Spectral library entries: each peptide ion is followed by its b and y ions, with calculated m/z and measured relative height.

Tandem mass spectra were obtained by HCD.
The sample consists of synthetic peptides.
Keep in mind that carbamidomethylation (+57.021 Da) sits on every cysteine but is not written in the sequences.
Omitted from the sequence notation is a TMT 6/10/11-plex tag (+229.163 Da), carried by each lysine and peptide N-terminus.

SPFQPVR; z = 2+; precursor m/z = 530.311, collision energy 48
    [175.119]=1000 "y1"
    [274.187]=40 "y2"
    [317.202]=920 "b1"
    [371.240]=300 "y3"
    [414.255]=100 "b2"
    [499.299]=50 "y4"
    [561.323]=690 "b3"
    [646.367]=60 "y5"
    [689.382]=380 "b4"
    [743.420]=280 "y6"

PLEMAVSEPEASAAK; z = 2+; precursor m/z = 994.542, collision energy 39
    [327.223]=50 "b1"
    [376.276]=750 "y1"
    [440.307]=430 "b2"
    [447.313]=460 "y2"
    [518.350]=260 "y3"
    [569.350]=1000 "b3"
    [605.382]=280 "y4"
    [676.419]=260 "y5"
    [700.390]=650 "b4"
    [771.427]=750 "b5"
    [805.462]=30 "y6"
    [870.496]=400 "b6"
    [902.514]=700 "y7"
    [957.528]=200 "b7"
    [1031.557]=70 "y8"
    [1086.570]=210 "b8"
    [1118.589]=180 "y9"
    [1217.657]=70 "y10"
    [1288.695]=70 "y11"
    [1312.666]=30 "b10"
    [1383.703]=20 "b11"
    [1419.735]=40 "y12"
    [1548.778]=20 "y13"

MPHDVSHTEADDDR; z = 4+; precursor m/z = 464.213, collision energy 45
    [175.119]=740 "y1"
    [290.146]=820 "y2"
    [298.165]=290 "b3^2"
    [355.678]=800 "b4^2"
    [361.211]=1000 "b1"
    [405.173]=240 "y3"
    [448.729]=90 "b6^2"
    [458.263]=230 "b2"
    [520.200]=100 "y4"
    [522.235]=10 "b12^3"
    [591.237]=210 "y5"
    [595.322]=60 "b3"
    [710.349]=200 "b4"
    [720.279]=100 "y6"
    [809.418]=40 "b5"
    [821.327]=60 "y7"
    [896.450]=20 "b6"
    [1045.418]=10 "y9"

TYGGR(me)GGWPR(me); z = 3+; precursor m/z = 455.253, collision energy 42
    [143.597]=10 "y2^2"
    [189.135]=1000 "y1"
    [236.637]=10 "y3^2"
    [286.187]=660 "y2"
    [331.218]=510 "b1"
    [378.717]=20 "y6^2"
    [389.724]=60 "b5^2"
    [407.228]=20 "y7^2"
    [418.235]=40 "b6^2"
    [435.738]=150 "y8^2"
    [446.746]=250 "b7^2"
    [472.267]=110 "y3"
    [494.281]=250 "b2"
    [517.270]=170 "y9^2"
    [529.288]=220 "y4"
    [539.785]=140 "b8^2"
    [551.303]=310 "b3"
    [586.310]=800 "y5"
    [588.312]=40 "b9^2"
    [608.324]=250 "b4"

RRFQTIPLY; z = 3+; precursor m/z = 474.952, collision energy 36
    [182.081]=700 "y1"
    [271.690]=20 "b2^2"
    [295.165]=50 "y2"
    [345.224]=20 "b3^2"
    [386.271]=20 "b1"
    [392.218]=40 "y3"
    [409.253]=90 "b4^2"
    [459.777]=760 "b5^2"
    [516.319]=1000 "b6^2"
    [564.846]=720 "b7^2"
    [621.388]=210 "b8^2"
    [918.547]=30 "b5"
    [1031.631]=20 "b6"
    [1128.684]=20 "b7"

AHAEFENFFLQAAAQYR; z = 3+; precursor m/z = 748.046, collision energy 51
    [175.119]=230 "y1"
    [219.637]=540 "b2^2"
    [255.155]=310 "b3^2"
    [301.207]=500 "b1"
    [319.677]=700 "b4^2"
    [338.182]=70 "y2"
    [393.211]=220 "b5^2"
    [438.266]=1000 "b2"
    [457.732]=120 "b6^2"
    [466.241]=40 "y3"
    [509.303]=470 "b3"
    [514.754]=40 "b7^2"
    [537.278]=70 "y4"
    [608.315]=90 "y5"
    [638.346]=550 "b4"
    [679.352]=130 "y6"
    [785.414]=80 "b5"
    [807.411]=70 "y7"
    [914.457]=50 "b6"
    [920.495]=40 "y8"
    [1028.500]=50 "b7"
    [1067.563]=30 "y9"

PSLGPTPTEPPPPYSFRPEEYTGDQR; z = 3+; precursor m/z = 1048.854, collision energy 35
    [175.119]=140 "y1"
    [303.178]=1000 "y2"
    [414.255]=200 "b2"
    [527.339]=190 "b3"
    [584.361]=220 "b4"
    [739.337]=40 "y6"
    [782.461]=250 "b6"
    [868.380]=50 "y7"
    [969.953]=80 "y16^2"
    [980.561]=80 "b8"
    [1018.479]=570 "y17^2"
    [1094.475]=100 "y9"
    [1109.604]=330 "b9"
    [1182.051]=100 "y20^2"
    [1203.613]=50 "b20^2"
    [1281.101]=80 "y22^2"
    [1309.612]=120 "y23^2"
    [1366.154]=70 "y24^2"
    [1485.722]=70 "b25^2"

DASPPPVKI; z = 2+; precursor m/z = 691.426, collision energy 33
    [343.244]=20 "y4^2"
    [345.197]=310 "b1"
    [391.771]=110 "y5^2"
    [416.234]=310 "b2"
    [440.297]=250 "y6^2"
    [489.360]=140 "y2"
    [503.266]=1000 "b3"
    [588.428]=10 "y3"
    [600.319]=60 "b4"
    [625.879]=450 "b8^2"
    [685.481]=170 "y4"
    [697.372]=20 "b5"
    [782.534]=240 "y5"
    [879.586]=560 "y6"
    [893.493]=30 "b7"
    [966.619]=110 "y7"
    [1037.656]=70 "y8"

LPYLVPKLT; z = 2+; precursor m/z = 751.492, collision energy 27
    [343.254]=820 "b1"
    [440.307]=20 "b2"
    [580.368]=80 "y8^2"
    [603.370]=30 "b3"
    [635.420]=60 "b7^2"
    [687.460]=470 "y4"
    [691.962]=220 "b8^2"
    [716.454]=90 "b4"
    [786.529]=100 "y5"
    [815.523]=230 "b5"
    [899.613]=60 "y6"
    [1062.676]=20 "y7"
    [1159.729]=1000 "y8"

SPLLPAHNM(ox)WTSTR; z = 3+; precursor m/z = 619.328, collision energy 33
    [175.119]=170 "y1"
    [276.167]=30 "y2"
    [317.202]=230 "b1"
    [363.199]=90 "y3"
    [414.255]=20 "b2"
    [464.246]=130 "y4"
    [473.290]=200 "b7^2"
    [524.735]=320 "y8^2"
    [527.339]=690 "b3"
    [530.311]=250 "b8^2"
    [560.254]=30 "y9^2"
    [603.829]=110 "b9^2"
    [608.780]=320 "y10^2"
    [640.423]=1000 "b4"
    [650.326]=190 "y5"
    [665.322]=30 "y11^2"
    [770.390]=40 "y13^2"
    [797.361]=90 "y6"
    [808.513]=440 "b6"
    [841.432]=10 "b13^2"
    [911.404]=170 "y7"
    [945.572]=20 "b7"
    [1048.463]=50 "y8"
    [1119.500]=30 "y9"
    [1216.553]=50 "y10"

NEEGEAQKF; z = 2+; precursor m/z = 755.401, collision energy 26
    [344.213]=260 "b1"
    [473.256]=350 "b2"
    [523.344]=180 "y2"
    [602.298]=430 "b3"
    [651.403]=170 "y3"
    [672.862]=1000 "b8^2"
    [722.440]=430 "y4"
    [788.362]=480 "b5"
    [851.482]=40 "y5"
    [859.399]=200 "b6"
    [908.504]=440 "y6"
    [987.458]=220 "b7"
    [1037.547]=300 "y7"
    [1166.589]=190 "y8"

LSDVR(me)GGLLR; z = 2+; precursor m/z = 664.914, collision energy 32
    [175.119]=470 "y1"
    [288.203]=30 "y2"
    [343.254]=150 "b1"
    [392.761]=1000 "y7^2"
    [430.286]=60 "b2"
    [450.275]=30 "y8^2"
    [458.309]=20 "y4"
    [493.791]=40 "y9^2"
    [515.330]=110 "y5"
    [545.313]=980 "b3"
    [577.858]=130 "b9^2"
    [784.515]=490 "y7"
    [814.498]=60 "b5"
    [899.542]=30 "y8"
    [986.574]=50 "y9"
    [1041.625]=30 "b8"
    [1154.709]=240 "b9"

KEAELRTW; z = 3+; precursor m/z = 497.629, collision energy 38
    [205.097]=220 "y1"
    [294.218]=110 "b1^2"
    [306.145]=210 "y2"
    [358.739]=280 "b2^2"
    [394.258]=160 "b3^2"
    [458.779]=1000 "b4^2"
    [462.246]=20 "y3"
    [515.321]=380 "b5^2"
    [575.330]=520 "y4"
    [704.373]=50 "y5"
    [775.410]=140 "y6"
    [904.452]=100 "y7"